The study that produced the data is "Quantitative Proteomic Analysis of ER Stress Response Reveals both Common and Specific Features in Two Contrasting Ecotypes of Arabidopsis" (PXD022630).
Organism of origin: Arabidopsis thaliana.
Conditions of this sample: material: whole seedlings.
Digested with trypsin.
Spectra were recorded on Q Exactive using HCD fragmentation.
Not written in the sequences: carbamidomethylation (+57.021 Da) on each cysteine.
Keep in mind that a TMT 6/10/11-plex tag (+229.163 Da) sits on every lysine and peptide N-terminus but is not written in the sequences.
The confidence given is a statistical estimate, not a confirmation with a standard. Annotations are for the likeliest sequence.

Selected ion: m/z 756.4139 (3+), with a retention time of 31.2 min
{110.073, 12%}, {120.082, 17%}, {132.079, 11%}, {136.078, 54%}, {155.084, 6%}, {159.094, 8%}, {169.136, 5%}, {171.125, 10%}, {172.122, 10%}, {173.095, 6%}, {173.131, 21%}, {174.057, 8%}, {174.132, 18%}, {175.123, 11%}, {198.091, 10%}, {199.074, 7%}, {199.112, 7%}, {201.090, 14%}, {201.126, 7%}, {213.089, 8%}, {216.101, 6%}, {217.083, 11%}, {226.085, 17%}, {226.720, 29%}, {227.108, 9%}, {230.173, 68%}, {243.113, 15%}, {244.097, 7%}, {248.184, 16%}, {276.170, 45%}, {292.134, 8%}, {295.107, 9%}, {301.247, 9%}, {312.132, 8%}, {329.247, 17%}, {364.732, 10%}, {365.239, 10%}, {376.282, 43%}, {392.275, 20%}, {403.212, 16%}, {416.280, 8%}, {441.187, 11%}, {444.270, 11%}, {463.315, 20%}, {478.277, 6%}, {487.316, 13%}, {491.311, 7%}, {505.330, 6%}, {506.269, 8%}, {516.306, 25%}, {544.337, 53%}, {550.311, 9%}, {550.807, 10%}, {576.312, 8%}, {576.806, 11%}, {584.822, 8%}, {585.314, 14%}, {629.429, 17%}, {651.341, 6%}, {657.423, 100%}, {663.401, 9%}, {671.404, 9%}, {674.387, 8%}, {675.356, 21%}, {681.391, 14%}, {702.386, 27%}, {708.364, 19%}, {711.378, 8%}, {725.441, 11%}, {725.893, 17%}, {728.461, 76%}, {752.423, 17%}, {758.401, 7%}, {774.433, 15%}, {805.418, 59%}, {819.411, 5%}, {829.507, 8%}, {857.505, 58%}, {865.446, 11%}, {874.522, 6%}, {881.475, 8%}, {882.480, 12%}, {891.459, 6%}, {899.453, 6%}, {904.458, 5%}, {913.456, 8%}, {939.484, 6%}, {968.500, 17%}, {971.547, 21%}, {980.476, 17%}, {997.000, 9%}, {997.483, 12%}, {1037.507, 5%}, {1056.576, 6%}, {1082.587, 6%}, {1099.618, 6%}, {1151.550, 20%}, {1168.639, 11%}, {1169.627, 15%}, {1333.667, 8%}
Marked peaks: 376.28 [y1], 463.32 [y2], 681.39 [y3], 752.42 [y4], 881.48 [y5], 968.50 [y6], 1168.64 [y8], 584.82 [y8++], 329.25 [b1], 416.28 [b2], 487.32 [b3], 544.34 [b4], 657.42 [b5], 728.46 [b6], 857.51 [b7], 971.55 [b8], 1099.62 [b9], 576.31 [y8-NH3++], 1082.59 [b9-NH3], 1169.63 [b10-NH3], 301.25 [a1], 629.43 [a5], 829.51 [a7], 198.09 [internal-SAG-H2O], 216.10 [internal-SAG], 159.09 [immonium W], 230.17 [tag ion], 576.81 [y8-NH3++ M+1]
Sequences that fit:
* VSAGLAENQSLSEAW[Dioxidation]SK (probable)
Precursor mass error: +15.5 ppm; Bonds covered: 15 of 16; Taxon: Arabidopsis thaliana; Measured neutral mass: 2266.220 Da